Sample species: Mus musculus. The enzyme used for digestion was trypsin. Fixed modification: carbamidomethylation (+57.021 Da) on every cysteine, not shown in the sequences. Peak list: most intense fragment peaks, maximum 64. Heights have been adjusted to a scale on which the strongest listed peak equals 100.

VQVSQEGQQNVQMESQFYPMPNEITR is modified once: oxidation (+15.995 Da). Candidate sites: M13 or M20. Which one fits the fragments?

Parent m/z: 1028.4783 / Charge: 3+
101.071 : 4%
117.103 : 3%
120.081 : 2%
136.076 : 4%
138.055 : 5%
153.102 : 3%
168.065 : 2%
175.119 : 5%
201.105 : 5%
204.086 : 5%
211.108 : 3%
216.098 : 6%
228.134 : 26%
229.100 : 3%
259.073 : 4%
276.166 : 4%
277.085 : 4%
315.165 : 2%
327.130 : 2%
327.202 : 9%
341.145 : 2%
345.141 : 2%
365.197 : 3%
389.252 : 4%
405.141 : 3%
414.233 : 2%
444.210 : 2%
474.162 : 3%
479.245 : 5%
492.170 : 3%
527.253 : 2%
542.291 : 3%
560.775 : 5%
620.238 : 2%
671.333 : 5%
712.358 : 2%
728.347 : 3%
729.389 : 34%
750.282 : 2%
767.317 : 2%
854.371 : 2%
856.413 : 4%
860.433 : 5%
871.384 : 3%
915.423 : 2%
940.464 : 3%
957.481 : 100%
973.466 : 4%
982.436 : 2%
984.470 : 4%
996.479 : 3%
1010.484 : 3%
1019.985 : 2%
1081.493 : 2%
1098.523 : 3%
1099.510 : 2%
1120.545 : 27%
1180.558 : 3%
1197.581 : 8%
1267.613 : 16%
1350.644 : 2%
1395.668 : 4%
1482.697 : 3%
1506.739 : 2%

The peptide is VQVSQEGQQNVQM[Oxidation]ESQFYPMPNEITR, with the modification on M13. y8 at 957.481, y9 at 1120.545 and y10 at 1267.613: consistent with M13, not with M20.

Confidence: very high
Peak identities:
101.071 → imm. Q
120.081 → imm. F
136.076 → imm. Y
175.119 → y1
201.105 → internal PM-CO
211.108 → b2-NH3
216.098 → internal SQ
228.134 → b2
229.100 → internal PM
259.073 → internal M[Oxidation]E-H2O
276.166 → y2
277.085 → internal M[Oxidation]E
315.165 → internal QVS
327.130 → internal SQE-H2O
327.202 → b3
341.145 → internal PNE
345.141 → internal SQE
365.197 → y6²⁺
389.252 → y3
405.141 → internal QM[Oxidation]E
414.233 → b4
444.210 → internal VSQE
479.245 → y8²⁺
542.291 → b5
560.775 → y9²⁺
671.333 → b6
712.358 → y6-NH3
728.347 → b7
729.389 → y6
856.413 → b8
860.433 → y7
871.384 → y14-NH3²⁺
940.464 → y8-NH3
957.481 → y8
984.470 → b9
1081.493 → b10-NH3
1098.523 → b10
1120.545 → y9
1180.558 → b11-NH3
1197.581 → b11
1267.613 → y10
1395.668 → y11
1482.697 → y12